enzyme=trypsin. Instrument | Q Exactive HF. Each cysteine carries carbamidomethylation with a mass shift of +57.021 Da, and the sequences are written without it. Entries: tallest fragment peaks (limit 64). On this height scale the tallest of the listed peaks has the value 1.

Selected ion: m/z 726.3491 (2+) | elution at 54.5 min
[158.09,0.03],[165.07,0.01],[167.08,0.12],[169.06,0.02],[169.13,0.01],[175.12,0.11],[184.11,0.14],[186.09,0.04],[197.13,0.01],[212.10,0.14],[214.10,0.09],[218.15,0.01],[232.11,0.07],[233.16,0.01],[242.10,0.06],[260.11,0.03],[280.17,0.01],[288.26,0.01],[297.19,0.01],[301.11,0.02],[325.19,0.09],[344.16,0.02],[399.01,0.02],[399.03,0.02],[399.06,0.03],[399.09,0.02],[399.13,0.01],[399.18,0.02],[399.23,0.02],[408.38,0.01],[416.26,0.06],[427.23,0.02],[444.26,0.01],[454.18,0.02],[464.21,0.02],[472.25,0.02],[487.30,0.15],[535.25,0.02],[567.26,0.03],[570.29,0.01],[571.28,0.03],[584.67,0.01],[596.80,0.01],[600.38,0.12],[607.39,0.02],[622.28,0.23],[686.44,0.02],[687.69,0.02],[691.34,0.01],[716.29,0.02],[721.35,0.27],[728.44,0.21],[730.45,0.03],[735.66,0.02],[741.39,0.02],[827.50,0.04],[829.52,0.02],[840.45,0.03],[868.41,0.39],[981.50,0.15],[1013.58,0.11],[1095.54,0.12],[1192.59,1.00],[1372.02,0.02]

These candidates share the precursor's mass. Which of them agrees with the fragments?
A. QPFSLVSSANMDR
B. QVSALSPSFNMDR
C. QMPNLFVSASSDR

Option C.

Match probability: 99%
Ion assignments:
y11	1192.59
y8	868.41
y7	721.35
y6	622.28
y9	981.50
internal PN-CO	184.11
internal PN	212.10
y10	1095.54
y1	175.12
internal PNL	325.19
a2	232.11
b2-H2O	242.10
b2	260.11
b5-NH3	567.26
y1-NH3	158.09
y5	535.25
internal PNLF	472.25
y4	464.21
b4-NH3	454.18
y11++	596.80
Likely co-fragmented peptide: NADM(+15.99)EPVMQEDAVQIAAVAR, 3+, precursor 725.34. Ions: b2 186.09, b3 301.11, y4 416.26, y5 487.30, y6 600.38, y7 728.44, y8 827.50, y10 1013.58